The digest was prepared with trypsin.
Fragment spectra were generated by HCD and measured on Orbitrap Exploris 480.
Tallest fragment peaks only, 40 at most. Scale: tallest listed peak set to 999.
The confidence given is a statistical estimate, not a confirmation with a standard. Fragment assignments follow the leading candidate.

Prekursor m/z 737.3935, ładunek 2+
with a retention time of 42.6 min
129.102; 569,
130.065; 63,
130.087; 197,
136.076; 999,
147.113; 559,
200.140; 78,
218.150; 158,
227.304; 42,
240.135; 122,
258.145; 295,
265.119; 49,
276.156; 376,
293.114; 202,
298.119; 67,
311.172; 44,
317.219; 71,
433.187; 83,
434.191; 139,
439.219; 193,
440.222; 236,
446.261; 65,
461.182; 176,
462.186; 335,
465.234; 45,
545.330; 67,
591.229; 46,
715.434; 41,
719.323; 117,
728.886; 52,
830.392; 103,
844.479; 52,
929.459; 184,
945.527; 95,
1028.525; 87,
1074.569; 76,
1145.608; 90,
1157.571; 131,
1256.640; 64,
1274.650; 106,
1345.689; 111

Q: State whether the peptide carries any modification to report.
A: None.

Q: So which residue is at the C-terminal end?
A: Lysine (K).

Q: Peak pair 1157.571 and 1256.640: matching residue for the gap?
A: The spacing of 99.069 matches valine (V), whose residue mass is 99.068.

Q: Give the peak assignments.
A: y1 147.113, y2 218.150, y3 317.219, y4 446.261, y5 545.330, y7 715.434, y8 844.479, y9 945.527, y10 1074.569, y11 1145.608, y12 1274.650, y13 1345.689, b2 200.140, b8 830.392, b9 929.459, b9(2+) 465.234, b10 1028.525, b11 1157.571, b12 1256.640, y1-H2O 129.102, y1-NH3 130.087, b3-H2O 311.172, parent-NH3(2+) 728.886

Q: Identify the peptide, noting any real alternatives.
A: KAEAETEAVVEVAK - confident, 99%

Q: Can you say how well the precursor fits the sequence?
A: Error +0.1 ppm vs. calculated m/z 737.3934.

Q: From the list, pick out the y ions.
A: y1, y2, y3, y4, y5, y7, y8, y9, y10, y11, y12 and y13.